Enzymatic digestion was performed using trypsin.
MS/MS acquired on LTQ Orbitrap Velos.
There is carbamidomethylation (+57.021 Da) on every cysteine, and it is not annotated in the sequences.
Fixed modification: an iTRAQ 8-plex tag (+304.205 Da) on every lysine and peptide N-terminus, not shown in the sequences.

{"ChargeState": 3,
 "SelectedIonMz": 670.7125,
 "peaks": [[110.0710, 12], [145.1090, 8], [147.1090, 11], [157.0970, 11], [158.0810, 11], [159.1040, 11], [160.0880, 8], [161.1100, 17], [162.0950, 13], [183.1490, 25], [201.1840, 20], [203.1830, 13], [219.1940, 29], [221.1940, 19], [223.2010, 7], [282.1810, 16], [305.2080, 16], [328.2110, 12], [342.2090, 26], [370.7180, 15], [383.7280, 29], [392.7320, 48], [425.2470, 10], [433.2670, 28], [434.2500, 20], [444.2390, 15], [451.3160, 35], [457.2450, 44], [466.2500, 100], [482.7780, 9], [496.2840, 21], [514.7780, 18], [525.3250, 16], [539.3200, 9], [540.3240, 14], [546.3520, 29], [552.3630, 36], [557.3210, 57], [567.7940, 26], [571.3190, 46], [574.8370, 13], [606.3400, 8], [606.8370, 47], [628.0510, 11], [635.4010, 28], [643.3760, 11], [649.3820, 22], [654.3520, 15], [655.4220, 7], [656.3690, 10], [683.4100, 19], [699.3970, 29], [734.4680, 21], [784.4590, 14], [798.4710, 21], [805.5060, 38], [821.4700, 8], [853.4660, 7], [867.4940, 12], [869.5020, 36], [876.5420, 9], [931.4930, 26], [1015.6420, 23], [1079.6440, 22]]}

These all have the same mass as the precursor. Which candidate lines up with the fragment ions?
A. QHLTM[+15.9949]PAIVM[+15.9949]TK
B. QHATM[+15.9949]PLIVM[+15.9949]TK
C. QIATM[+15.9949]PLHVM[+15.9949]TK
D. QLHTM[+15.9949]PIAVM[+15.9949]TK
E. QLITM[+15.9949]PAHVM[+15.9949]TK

Chosen: D (QLHTM[+15.9949]PIAVM[+15.9949]TK). b and y ions with a match: 16 for A, 7 for B, 8 for C, 19 for D and 8 for E.

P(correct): 99%
Assigned peaks: b(5) 2+ = 466.2500, b(4) 2+ = 392.7320, b(8) 2+ = 606.8370, b(7) 2+ = 571.3190, b(5)-H2O 2+ = 457.2450, y(5)-CH4SO = 805.5060, y(5) = 869.5020, y(2) = 552.3630, y(1) = 451.3160, b(4)-H2O 2+ = 383.7280, y(3) = 699.3970, b(2) = 546.3520, b(1) = 433.2670, y(3)-CH4SO = 635.4010, b(5) = 931.4930, b(3) 2+ = 342.2090, y(7)-CH4SO = 1015.6420, p-CH4SO 3+ = 649.3820, y(7) = 1079.6440, y(4) = 798.4710, y(4)-CH4SO = 734.4680, b(3) = 683.4100, b(6) 2+ = 514.7780, int(PIA) = 282.1810, b(4) = 784.4590, y(7) 2+ = 540.3240, b(5)-CH4SO = 867.4940, Imm-H = 110.0710, b(9) 2+ = 656.3690, a(3) = 655.4220